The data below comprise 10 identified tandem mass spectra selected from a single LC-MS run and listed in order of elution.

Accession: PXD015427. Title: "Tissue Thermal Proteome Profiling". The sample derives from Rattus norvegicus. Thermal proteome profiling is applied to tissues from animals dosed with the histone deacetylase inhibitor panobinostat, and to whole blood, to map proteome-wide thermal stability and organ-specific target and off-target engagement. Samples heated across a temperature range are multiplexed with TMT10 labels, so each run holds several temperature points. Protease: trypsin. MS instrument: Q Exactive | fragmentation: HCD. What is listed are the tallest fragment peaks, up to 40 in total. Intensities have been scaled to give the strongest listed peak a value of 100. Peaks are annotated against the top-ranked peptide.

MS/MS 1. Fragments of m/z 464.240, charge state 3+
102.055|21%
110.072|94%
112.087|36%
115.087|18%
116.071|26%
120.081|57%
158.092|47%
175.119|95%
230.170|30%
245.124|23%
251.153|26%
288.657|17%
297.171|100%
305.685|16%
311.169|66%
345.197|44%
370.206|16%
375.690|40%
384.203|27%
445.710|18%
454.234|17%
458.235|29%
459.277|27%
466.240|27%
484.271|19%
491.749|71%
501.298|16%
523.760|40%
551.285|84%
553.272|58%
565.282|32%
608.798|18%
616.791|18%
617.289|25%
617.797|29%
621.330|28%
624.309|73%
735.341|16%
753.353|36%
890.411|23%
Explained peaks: 175.119 [y1 +R]; 466.240 [y4 +GFS]; 553.272 [y5 +S]; 624.309 [y6 +A]; 753.353 [y7 +E]; 890.411 [y8 +H]; 445.710 [y8^2]; 523.760 [y9^2 +R]; 345.197 [b1 +(+229.16)-D]; 501.298 [b2 +R]; 251.153 [b2^2]; 384.203 [b4^2 +HE]; 491.749 [b7^2 +ASG]; 565.282 [b8^2 +F]; 608.798 [b9^2 +S]; 158.092 [y1-NH3]; 245.124 [y2-NH3]; 735.341 [y7-H2O]; 484.271 [b2-NH3]; 621.330 [b3-NH3]; 311.169 [b3-NH3^2]; 375.690 [b4-NH3^2]; 454.234 [b6-H2O^2]; 458.235 [prec-H2O^3]; 102.055 [imm(E)]; 110.072 [imm(H)]; 112.087 [imm(R-NH3)]; 120.081 [imm(F)]; 230.170 [whole tag]
Hits:
1. (+229.16)-DRHEASGFSR - 99%
Matched intensity: 75%

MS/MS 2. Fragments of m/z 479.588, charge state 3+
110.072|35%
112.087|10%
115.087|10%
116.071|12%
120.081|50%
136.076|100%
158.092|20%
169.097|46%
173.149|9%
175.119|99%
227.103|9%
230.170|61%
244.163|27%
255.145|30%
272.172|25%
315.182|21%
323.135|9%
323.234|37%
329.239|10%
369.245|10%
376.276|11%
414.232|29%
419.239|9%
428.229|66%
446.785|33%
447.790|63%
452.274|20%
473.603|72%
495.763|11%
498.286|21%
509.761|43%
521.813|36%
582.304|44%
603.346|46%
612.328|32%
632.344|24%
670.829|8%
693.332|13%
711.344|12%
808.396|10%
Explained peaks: 175.119 [y1 +R]; 272.172 [y2 +P]; 419.239 [y3 +F]; 582.304 [y4 +Y]; 711.344 [y5 +E]; 808.396 [y6 +P]; 315.182 [b3^2 +(+229.16)-REN]; 428.229 [b5^2 +PE]; 509.761 [b6^2 +Y]; 158.092 [y1-NH3]; 255.145 [y2-NH3]; 693.332 [y5-H2O]; 498.286 [b2-NH3]; 612.328 [b3-NH3]; 227.103 [int(PE)]; 112.087 [imm(R-NH3)]; 120.081 [imm(F)]; 136.076 [imm(Y)]; 230.170 [whole tag]
Hits:
1. (+229.16)-RENPEYFPR - 99%
Matched intensity: 55%

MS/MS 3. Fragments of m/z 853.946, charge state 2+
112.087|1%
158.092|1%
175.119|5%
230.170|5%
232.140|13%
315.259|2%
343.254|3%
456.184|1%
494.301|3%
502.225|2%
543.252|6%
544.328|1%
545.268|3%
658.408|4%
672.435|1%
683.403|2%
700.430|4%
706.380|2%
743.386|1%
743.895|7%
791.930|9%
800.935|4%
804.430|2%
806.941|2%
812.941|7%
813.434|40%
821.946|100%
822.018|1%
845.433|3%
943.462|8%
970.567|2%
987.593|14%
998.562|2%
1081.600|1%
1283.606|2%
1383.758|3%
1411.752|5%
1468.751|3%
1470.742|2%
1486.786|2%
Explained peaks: 175.119 [y1 +R]; 232.140 [y2 +G]; 545.268 [y5 +PSE]; 343.254 [b1 +(+229.16)-L]; 544.328 [b3 +SN]; 700.430 [b4 +R]; 158.092 [y1-NH3]; 943.462 [y9-CH4SO]; 683.403 [b4-NH3]; 998.562 [b7-NH3]; 1411.752 [b11-CH4SO]; 315.259 [a1]; 672.435 [a4]; 821.946 [prec-CH4SO^2]; 845.433 [prec-NH3^2]; 112.087 [imm(R-NH3)]; 230.170 [whole tag]
Hits:
1. (+229.16)-LSNRPAFM(+15.99)PSEGR - 90%
Matched intensity: 57%

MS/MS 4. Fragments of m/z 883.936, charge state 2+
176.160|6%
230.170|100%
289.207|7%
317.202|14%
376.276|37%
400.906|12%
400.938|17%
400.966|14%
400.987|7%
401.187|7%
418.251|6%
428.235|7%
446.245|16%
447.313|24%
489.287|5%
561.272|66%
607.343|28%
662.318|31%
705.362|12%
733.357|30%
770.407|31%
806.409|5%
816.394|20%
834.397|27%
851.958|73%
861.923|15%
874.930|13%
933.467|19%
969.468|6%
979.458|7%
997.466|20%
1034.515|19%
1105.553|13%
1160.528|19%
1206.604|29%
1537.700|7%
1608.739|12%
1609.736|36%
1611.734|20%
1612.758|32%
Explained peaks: 376.276 [y1 +K(+229.16)]; 447.313 [y2 +A]; 607.343 [y3 +C(+57.02)]; 770.407 [y4 +Y]; 933.467 [y5 +Y]; 1034.515 [y6 +T]; 1105.553 [y7 +A]; 1206.604 [y8 +T]; 317.202 [b1 +(+229.16)-S]; 446.245 [b2 +E]; 561.272 [b3 +D]; 662.318 [b4 +T]; 733.357 [b5 +A]; 834.397 [b6 +T]; 997.466 [b7 +Y]; 1160.528 [b8 +Y]; 428.235 [b2-H2O]; 816.394 [b6-H2O]; 979.458 [b7-H2O]; 289.207 [a1]; 418.251 [a2]; 705.362 [a5]; 806.409 [a6]; 969.468 [a7]; 874.930 [prec-H2O^2]; 230.170 [whole tag]
Hits:
1. (+229.16)-SEDTATYYC(+57.02)AK(+229.16) - 99%
Matched intensity: 70%

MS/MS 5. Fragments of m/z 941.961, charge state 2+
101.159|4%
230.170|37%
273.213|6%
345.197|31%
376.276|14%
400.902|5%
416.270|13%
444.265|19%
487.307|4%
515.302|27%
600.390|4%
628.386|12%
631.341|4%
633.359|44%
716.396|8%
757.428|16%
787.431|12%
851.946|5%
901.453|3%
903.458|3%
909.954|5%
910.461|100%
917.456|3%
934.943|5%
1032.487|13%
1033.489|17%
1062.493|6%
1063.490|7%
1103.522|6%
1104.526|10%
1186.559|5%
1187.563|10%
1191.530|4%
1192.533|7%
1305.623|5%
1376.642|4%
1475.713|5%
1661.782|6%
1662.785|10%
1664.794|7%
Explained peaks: 376.276 [y1 +K(+229.16)]; 633.359 [y3 +PC(+57.02)]; 345.197 [b1 +(+229.16)-D]; 444.265 [b2 +V]; 515.302 [b3 +A]; 628.386 [b4 +L]; 757.428 [b5 +E]; 917.456 [b6 +C(+57.02)]; 1032.487 [b7 +D]; 1103.522 [b8 +A]; 716.396 [y4-CH4SO]; 787.431 [y5-CH4SO]; 1062.493 [y7-CH4SO]; 1191.530 [y8-CH4SO]; 1186.559 [b9-CH4SO]; 416.270 [a2]; 487.307 [a3]; 600.390 [a4]; 909.954 [prec-CH4SO^2]; 230.170 [whole tag]; 1033.489 [b7 13C]
Hits:
1. (+229.16)-DVALEC(+57.02)DAM(+15.99)PC(+57.02)K(+229.16) - 99%
Matched intensity: 59%

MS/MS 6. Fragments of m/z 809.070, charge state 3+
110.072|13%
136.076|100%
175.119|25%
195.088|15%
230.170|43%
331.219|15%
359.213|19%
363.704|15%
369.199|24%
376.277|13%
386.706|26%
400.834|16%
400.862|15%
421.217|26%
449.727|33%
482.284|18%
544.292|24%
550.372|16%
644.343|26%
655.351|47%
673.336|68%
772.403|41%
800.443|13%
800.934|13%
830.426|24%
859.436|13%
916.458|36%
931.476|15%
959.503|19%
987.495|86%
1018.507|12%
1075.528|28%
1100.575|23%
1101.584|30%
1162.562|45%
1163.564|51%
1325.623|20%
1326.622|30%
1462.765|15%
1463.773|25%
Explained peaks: 175.119 [y1 +R]; 369.199 [y3 +GH]; 482.284 [y4 +I]; 830.426 [y7 +GYQ]; 931.476 [y8 +T]; 1018.507 [y9 +S]; 1075.528 [y10 +G]; 1162.562 [y11 +S]; 1325.623 [y12 +Y]; 359.213 [b1 +(+229.16)-E]; 544.292 [b3 +GQ]; 673.336 [b4 +E]; 772.403 [b5 +V]; 859.436 [b6 +S]; 916.458 [b7 +G]; 987.495 [b8 +A]; 1100.575 [b9 +L]; 331.219 [a1]; 959.503 [a8]; 195.088 [int(GH)]; 110.072 [imm(H)]; 136.076 [imm(Y)]; 230.170 [whole tag]; 1101.584 [b9 13C]; 1163.564 [y11 13C]; 1326.622 [y12 13C]
Hits:
1. (+229.16)-EGQEVSGALYSGSTGYQIGHR - 99%
Matched intensity: 74%

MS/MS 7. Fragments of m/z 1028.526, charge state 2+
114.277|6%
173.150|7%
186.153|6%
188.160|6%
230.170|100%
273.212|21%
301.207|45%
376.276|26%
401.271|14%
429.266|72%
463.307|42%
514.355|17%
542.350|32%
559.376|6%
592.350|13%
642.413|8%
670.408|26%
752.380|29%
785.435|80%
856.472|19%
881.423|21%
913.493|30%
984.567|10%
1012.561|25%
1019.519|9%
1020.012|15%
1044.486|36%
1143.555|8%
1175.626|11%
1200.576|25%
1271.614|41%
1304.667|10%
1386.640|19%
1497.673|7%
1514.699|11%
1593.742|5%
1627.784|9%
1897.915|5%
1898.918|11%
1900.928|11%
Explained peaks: 376.276 [y1 +K(+229.16)]; 463.307 [y2 +S]; 592.350 [y3 +E]; 752.380 [y4 +C(+57.02)]; 881.423 [y5 +E]; 1044.486 [y6 +Y]; 1143.555 [y7 +V]; 1200.576 [y8 +G]; 1271.614 [y9 +A]; 1386.640 [y10 +D]; 1514.699 [y11 +Q]; 1627.784 [y12 +L]; 301.207 [b1 +(+229.16)-A]; 429.266 [b2 +Q]; 542.350 [b3 +L]; 670.408 [b4 +Q]; 785.435 [b5 +D]; 856.472 [b6 +A]; 913.493 [b7 +G]; 1012.561 [b8 +V]; 1175.626 [b9 +Y]; 1304.667 [b10 +E]; 1593.742 [b12 +C(+57.02)E]; 1497.673 [y11-NH3]; 273.212 [a1]; 401.271 [a2]; 514.355 [a3]; 642.413 [a4]; 984.567 [a8]; 1019.519 [prec-H2O^2]; 1020.012 [prec-NH3^2]; 230.170 [whole tag]
Hits:
1. (+229.16)-AQLQDAGVYEC(+57.02)ESK(+229.16) - 99%
Matched intensity: 94%

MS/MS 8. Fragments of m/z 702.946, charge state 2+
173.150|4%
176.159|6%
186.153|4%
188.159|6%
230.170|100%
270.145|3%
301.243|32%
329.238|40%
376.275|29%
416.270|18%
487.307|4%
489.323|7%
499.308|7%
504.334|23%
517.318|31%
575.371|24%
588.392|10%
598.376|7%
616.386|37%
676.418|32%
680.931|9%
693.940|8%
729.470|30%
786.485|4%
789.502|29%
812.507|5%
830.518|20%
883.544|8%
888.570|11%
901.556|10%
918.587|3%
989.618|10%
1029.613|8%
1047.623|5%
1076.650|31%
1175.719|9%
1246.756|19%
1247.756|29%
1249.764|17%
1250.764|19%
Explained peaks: 376.275 [y1 +K(+229.16)]; 504.334 [y2 +Q]; 575.371 [y3 +A]; 676.418 [y4 +T]; 789.502 [y5 +L]; 888.570 [y6 +V]; 989.618 [y7 +T]; 1076.650 [y8 +S]; 329.238 [b1 +(+229.16)-V]; 416.270 [b2 +S]; 517.318 [b3 +T]; 616.386 [b4 +V]; 729.470 [b5 +L]; 830.518 [b6 +T]; 901.556 [b7 +A]; 1029.613 [b8 +Q]; 487.307 [y2-NH3]; 499.308 [b3-H2O]; 598.376 [b4-H2O]; 812.507 [b6-H2O]; 883.544 [b7-H2O]; 301.243 [a1]; 489.323 [a3]; 588.392 [a4]; 693.940 [prec-H2O^2]; 230.170 [whole tag]
Hits:
1. (+229.16)-VSTVLTAQK(+229.16) - 99%
Matched intensity: 81%

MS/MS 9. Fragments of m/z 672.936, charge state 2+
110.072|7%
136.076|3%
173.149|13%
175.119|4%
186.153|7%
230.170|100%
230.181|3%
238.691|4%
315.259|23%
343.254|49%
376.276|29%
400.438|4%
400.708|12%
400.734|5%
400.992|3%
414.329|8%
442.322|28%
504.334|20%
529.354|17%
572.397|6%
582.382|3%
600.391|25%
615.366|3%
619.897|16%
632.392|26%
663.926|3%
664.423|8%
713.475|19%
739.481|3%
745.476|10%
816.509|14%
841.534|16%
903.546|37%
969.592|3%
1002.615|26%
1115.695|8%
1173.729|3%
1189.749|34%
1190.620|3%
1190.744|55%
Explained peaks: 376.276 [y1 +K(+229.16)]; 504.334 [y2 +Q]; 632.392 [y3 +Q]; 745.476 [y4 +I]; 816.509 [y5 +A]; 903.546 [y6 +S]; 1002.615 [y7 +V]; 343.254 [b1 +(+229.16)-L]; 442.322 [b2 +V]; 529.354 [b3 +S]; 600.391 [b4 +A]; 713.475 [b5 +I]; 841.534 [b6 +Q]; 969.592 [b7 +Q]; 615.366 [y3-NH3]; 582.382 [b4-H2O]; 315.259 [a1]; 414.329 [a2]; 572.397 [a4]; 663.926 [prec-H2O^2]; 664.423 [prec-NH3^2]; 230.170 [whole tag]
Hits:
1. (+229.16)-LVSAIQQK(+229.16) - 99%
Matched intensity: 72%

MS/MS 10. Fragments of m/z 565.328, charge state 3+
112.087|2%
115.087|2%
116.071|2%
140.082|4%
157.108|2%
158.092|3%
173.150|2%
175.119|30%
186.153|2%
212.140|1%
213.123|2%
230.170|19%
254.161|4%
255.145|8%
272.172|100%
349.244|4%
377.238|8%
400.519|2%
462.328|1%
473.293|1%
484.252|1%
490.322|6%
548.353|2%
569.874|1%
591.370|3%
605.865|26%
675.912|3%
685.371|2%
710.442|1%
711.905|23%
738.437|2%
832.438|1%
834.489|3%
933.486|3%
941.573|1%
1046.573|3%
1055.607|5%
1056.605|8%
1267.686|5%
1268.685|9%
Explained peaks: 175.119 [y1 +R]; 272.172 [y2 +P]; 484.252 [y4 +PD]; 377.238 [b1 +(+229.16)-F]; 490.322 [b2 +L]; 591.370 [b3 +T]; 738.437 [b4 +F]; 548.353 [b5^2 +K(+229.16)]; 605.865 [b6^2 +D]; 711.905 [b8^2 +PD]; 157.108 [y1-H2O]; 158.092 [y1-NH3]; 254.161 [y2-H2O]; 255.145 [y2-NH3]; 349.244 [a1]; 462.328 [a2]; 710.442 [a4]; 473.293 [int(K(+229.16)D)]; 685.371 [int(K(+229.16)DPD)]; 112.087 [imm(R-NH3)]; 230.170 [whole tag]
Hits:
1. (+229.16)-FLTFK(+229.16)DPDPR - 99%
Matched intensity: 80%